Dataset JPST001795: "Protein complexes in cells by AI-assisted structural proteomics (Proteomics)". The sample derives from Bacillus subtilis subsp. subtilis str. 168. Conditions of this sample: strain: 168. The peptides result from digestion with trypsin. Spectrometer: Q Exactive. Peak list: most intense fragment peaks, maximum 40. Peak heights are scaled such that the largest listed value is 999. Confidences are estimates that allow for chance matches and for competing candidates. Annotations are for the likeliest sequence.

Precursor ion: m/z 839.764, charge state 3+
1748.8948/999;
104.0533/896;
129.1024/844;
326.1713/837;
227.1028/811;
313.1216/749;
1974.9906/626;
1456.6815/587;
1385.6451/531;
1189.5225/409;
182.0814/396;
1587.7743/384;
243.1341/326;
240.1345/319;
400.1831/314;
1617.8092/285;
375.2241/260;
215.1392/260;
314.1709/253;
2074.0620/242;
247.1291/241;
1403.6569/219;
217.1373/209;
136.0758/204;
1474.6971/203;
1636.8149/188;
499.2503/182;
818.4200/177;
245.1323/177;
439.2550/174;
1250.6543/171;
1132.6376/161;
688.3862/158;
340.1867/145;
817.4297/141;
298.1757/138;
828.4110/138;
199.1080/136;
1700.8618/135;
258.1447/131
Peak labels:
247.1291	y2 +LD
375.2241	y3 +K
688.3862	y6 +ALE
817.4297	y7 +E
243.1341	b2 +EL
314.1709	b3 +A
1189.5225	b11
1403.6569	b13 +IT
1474.6971	b14 +A
1587.7743	b15 +L
1700.8618	b16 +I
1385.6451	b13-H2O
1456.6815	b14-H2O
215.1392	a2
Best candidate: ELASGSKEEEEITALIEALEKLD
Confidence in the match: 90%
Modifications: none
Molecular formula: C108H181N25O43
Cleavages seen: 10 of 22
Source protein: UPF0122 protein YlxM (ylxM, P37104)
Location: 88-110
Precursor neutral mass: 2516.270 Da
Order not shown by the fragments: E1-L2, S4-E11, I12-T13, A18-E20, L22-D23